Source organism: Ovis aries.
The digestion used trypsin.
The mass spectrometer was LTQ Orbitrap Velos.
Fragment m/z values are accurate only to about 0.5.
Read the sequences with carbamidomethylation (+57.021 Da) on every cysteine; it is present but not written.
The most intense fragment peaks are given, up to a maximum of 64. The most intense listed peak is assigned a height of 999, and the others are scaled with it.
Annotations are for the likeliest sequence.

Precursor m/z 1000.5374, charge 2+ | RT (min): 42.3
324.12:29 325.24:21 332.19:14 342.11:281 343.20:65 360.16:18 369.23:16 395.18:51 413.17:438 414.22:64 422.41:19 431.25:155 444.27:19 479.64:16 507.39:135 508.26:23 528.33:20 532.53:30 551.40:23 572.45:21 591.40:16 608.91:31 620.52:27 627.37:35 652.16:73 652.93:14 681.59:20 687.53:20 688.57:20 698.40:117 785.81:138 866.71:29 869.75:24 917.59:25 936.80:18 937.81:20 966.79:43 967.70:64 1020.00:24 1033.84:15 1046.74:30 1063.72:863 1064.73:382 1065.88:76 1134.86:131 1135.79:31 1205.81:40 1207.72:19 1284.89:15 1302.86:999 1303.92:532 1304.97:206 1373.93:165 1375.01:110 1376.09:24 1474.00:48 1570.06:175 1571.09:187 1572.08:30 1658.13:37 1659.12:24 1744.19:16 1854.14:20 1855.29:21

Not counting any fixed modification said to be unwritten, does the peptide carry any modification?
Yes, the following: acetylation on the N-terminus.

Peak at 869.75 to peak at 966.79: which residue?
Gap 97.04: proline (P), residue mass 97.05.

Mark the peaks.
572.45: y5, 869.75: y8, 966.79: y9, 1063.72: y10, 532.53: y10 2+, 1134.86: y11, 1205.81: y12, 1302.86: y13, 652.16: y13 2+, 1373.93: y14, 1570.06: y16, 785.81: y16 2+, 431.25: b4, 528.33: b5, 627.37: b6, 698.40: b7, 866.71: b9, 1658.13: b17, 1046.74: y10-NH3, 1284.89: y13-H2O, 342.11: b3-H2O, 413.17: b4-H2O, 1064.73: y10 iso1, 1135.79: y11 iso1, 1303.92: y13 iso1, 1375.01: y14 iso1, 1571.09: y16 iso1, 1659.12: b17 iso1

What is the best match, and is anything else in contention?
(ac)-SETAPVAPAAPPPAEKTPVK (secure, 99%)

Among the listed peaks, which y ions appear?
y5, y8, y9, y10, y11, y12, y13, y14 and y16.

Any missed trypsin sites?
1, C-terminal to K16.

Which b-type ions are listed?
b4, b5, b6, b7, b9 and b17.

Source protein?
Uncharacterized protein (JEQ12_010686, A0A6P3T3Z3), residues 2 to 21.